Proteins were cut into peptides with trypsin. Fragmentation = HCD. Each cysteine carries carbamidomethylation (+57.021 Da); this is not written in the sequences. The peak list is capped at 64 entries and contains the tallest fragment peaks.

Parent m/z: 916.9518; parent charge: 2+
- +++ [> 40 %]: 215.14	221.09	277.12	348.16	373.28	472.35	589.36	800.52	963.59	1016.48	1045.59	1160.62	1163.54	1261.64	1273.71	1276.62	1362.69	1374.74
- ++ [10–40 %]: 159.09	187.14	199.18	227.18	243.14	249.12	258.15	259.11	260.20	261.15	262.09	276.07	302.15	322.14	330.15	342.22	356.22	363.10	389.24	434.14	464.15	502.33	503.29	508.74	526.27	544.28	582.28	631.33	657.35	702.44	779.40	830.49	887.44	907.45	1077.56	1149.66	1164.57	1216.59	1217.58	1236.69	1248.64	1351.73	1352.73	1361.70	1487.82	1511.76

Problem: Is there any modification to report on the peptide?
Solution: The answer is no.

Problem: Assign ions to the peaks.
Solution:
  159.09 imm. W
  221.09 b2
  260.20 y2
  322.14 b3
  373.28 y3
  434.14 internal GTCD
  472.35 y4
  800.52 y7
  963.59 y8
  1149.66 y9
  1236.69 y10
  1351.73 y11
  1352.73 y11 M+1
  1511.76 y12

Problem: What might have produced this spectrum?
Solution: YGTCDSWYTNIVLLK 99%
Probable co-eluting peptide: RIDFSPNGEFLITPSGIQFEQVEK, charge 3, m/z 917.81; its peaks: y7 907.45, b9 1016.48, y9 1077.56, b10 1163.54, y11 1261.64, y12 1362.69